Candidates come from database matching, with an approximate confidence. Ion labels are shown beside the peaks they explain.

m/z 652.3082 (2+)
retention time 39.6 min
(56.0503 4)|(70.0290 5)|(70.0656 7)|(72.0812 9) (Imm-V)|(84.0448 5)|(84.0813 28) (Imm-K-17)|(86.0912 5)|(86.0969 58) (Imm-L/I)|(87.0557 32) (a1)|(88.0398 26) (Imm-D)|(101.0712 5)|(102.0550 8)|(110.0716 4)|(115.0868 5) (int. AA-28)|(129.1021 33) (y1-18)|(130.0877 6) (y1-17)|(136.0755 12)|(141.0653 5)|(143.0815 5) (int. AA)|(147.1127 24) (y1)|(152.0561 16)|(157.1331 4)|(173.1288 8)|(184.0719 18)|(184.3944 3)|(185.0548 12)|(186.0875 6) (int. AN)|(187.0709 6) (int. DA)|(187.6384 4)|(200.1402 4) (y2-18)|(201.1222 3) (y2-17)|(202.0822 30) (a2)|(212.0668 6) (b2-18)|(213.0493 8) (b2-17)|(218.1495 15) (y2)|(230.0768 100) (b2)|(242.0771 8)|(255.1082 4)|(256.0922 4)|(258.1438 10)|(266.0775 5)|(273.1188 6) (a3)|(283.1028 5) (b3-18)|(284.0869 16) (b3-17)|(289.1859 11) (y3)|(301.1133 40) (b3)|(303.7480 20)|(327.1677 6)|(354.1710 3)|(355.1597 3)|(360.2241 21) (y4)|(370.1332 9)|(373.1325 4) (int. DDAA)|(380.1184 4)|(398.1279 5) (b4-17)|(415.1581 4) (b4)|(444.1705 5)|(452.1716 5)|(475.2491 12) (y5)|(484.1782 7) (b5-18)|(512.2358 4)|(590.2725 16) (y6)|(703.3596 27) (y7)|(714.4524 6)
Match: NDANSVIDDAAAK (prob. 99%)
Protein match: Exopolysaccharide export protein/domain GumC/Wzc1 (GumC) (R53137_KAKDMLNK_00104, A0ABN9YNG7)

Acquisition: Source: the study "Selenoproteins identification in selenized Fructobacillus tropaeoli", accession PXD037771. Taxon: Fructobacillus tropaeoli. Digest: trypsin. The peptide ions were fragmented by HCD; the mass spectrometer was Q Exactive HF.